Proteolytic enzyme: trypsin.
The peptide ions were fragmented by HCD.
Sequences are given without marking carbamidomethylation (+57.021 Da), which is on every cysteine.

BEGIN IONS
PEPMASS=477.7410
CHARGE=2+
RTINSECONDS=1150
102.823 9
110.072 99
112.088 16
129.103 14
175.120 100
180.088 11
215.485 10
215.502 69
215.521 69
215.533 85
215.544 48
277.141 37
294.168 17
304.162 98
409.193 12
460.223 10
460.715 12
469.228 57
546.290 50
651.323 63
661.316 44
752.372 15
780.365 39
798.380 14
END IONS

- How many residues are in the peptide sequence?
  7 residues.

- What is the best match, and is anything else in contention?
  HRDLEER (0.90)

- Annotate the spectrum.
  110.072 [immonium H], 112.088 [immonium R-NH3], 175.120 [y1+], 277.141 [b2-NH3+], 294.168 [b2+], 304.162 [y2+], 409.193 [b3+], 469.228 [parent-NH3++], 546.290 [y4+], 651.323 [b5+], 661.316 [y5+], 752.372 [a6+], 780.365 [b6+]